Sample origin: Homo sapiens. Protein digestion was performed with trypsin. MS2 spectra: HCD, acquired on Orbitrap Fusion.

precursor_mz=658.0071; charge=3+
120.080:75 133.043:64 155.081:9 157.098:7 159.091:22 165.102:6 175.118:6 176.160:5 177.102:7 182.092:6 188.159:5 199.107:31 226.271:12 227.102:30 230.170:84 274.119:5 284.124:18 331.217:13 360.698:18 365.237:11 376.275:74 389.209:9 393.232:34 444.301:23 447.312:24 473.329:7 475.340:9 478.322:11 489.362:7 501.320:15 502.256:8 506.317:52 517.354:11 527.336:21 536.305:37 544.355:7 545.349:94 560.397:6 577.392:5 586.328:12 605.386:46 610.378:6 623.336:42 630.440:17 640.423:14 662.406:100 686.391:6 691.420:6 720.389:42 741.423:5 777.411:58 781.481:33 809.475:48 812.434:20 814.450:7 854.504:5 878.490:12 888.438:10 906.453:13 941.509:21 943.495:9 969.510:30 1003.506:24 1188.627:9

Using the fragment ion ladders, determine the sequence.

Neutral mass 1970.999 Da (precursor m/z 658.0071, 3+).

Take water plus a proton (19.018) as the start and read the y series from the C-terminus:
y1 376.275: +357.257 = K(+229.16)
y2 536.305: +160.030 = C(+57.02)
y3 623.336: +87.031 = S
y4 720.389: +97.053 = P
y5 777.411: +57.022 = G
y6 906.453: +129.042 = E
y7 1003.506: +97.053 = P
From the final y ion to the whole peptide (MH+): 968.50 = a gap, not read here

b series, reading in from the N-terminus, initial value a proton (1.007):
b1 393.232: +392.225 = Y with the terminal +229.16
b2 506.317: +113.085 = L/I
b3 605.386: +99.069 = V
b4 662.406: +57.020 = G
b5 809.475: +147.069 = F
b6 969.510: +160.035 = C(+57.02)

Match: [TMT6plex]-YLVGFC[Carbamidomethyl]PEGPSC[Carbamidomethyl]K[TMT6plex], calculated mass 1971.000 Da. The masses do not tell L from I, so that choice is not read from the ladders.

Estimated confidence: 0.99
What each peak is: imm F at 120.080, imm C(cam) at 133.043, GP internal at 155.081, VG internal at 157.098, PE-CO internal at 199.107, PE internal at 227.102, tag ion at 230.170, PEG internal at 284.124, y4^2+ at 360.698, a1 at 365.237, y1 at 376.275, y5^2+ at 389.209, b1 at 393.232, a2 at 478.322, y7^2+ at 502.256, b2 at 506.317, y2 at 536.305, a3 at 577.392, b3 at 605.386, y3 at 623.336, b4 at 662.406, y4 at 720.389, y5 at 777.411, a5 at 781.481, b5 at 809.475, y6-H2O at 888.438, y6 at 906.453, a6 at 941.509, b6 at 969.510, y7 at 1003.506